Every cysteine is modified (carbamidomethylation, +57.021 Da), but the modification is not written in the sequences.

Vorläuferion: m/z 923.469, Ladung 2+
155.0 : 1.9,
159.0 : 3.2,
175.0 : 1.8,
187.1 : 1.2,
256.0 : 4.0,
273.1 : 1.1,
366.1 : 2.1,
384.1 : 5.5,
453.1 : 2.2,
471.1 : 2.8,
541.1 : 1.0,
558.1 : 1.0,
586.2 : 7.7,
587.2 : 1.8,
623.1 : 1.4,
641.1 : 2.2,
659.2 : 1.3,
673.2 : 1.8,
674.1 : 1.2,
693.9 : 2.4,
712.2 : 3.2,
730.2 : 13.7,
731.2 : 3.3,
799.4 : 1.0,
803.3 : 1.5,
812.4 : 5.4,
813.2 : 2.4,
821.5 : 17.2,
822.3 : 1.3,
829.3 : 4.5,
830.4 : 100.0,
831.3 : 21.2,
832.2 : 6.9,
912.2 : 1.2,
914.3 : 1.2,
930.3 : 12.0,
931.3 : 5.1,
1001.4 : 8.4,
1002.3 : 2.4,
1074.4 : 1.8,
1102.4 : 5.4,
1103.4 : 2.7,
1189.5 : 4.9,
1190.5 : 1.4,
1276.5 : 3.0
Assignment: SVPGTQSSTAVTGSPSGGIR
Estimated probability: 99%
Share of listed intensity explained: 86%
Backbone bonds with an ion: 11 of 19
Measured neutral mass: 1844.923 Da
Labelled peaks: 159.0 is a2, 175.0 is y1, 256.0 is a3, 384.1 is y4-H2O, 471.1 is y5-H2O, 586.2 is y6, 587.2 is y6 isotope, 673.2 is y7, 712.2 is y8-H2O, 730.2 is y8, 731.2 is y8 isotope, 821.5 is y18-H2O²⁺, 830.4 is y18²⁺, 831.3 is y9, 832.2 is y9 isotope, 930.3 is y10, 931.3 is y10 isotope, 1001.4 is y11, 1002.3 is y11 isotope, 1102.4 is y12, 1103.4 is y12 isotope, 1189.5 is y13, 1190.5 is y13 isotope, 1276.5 is y14

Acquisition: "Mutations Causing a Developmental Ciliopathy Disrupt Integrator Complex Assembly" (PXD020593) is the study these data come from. The study covers Drosophila melanogaster and Homo sapiens. The sample: strain: S2. The digestion used trypsin. Spectra from Orbitrap Fusion. Fragment tolerance: 0.5 m/z.